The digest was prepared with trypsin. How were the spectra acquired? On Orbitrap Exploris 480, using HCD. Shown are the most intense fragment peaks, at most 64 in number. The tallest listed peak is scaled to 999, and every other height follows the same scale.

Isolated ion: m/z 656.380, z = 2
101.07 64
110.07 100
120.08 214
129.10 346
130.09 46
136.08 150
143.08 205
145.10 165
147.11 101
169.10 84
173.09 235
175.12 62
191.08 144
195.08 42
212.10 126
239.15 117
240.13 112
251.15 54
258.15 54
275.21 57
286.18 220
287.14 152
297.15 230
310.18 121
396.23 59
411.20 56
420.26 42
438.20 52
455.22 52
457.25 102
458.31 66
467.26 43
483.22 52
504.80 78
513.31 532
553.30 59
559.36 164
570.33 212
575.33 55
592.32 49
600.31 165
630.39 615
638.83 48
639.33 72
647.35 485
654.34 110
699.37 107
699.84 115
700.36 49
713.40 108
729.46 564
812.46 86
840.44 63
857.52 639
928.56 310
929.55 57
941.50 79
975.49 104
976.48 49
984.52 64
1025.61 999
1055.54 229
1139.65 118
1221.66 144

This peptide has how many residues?
It has 13 residues.

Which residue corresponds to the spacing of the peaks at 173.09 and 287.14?
The step is 114.05; asparagine (N) has residue mass 114.04 and matches it.

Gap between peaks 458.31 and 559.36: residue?
The gap is 101.05, which matches threonine (T), residue mass 101.05.

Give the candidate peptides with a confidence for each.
{"TANPAQVATAIVR": "90%"}

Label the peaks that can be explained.
175.12 [y1], 458.31 [y4], 559.36 [y5], 630.39 [y6], 729.46 [y7], 857.52 [y8], 928.56 [y9], 1025.61 [y10], 513.31 [y10++], 1139.65 [y11], 570.33 [y11++], 173.09 [b2], 287.14 [b3], 455.22 [b5], 420.26 [y8-H2O++], 504.80 [y10-NH3++], 438.20 [b5-NH3], 145.10 [a2], 169.10 [internal PA], 212.10 [internal NP], 286.18 [internal TAI], 297.15 [internal PAQ], 396.23 [internal PAQV], 411.20 [internal NPAQ], 467.26 [internal PAQVA], 101.07 [Q immonium]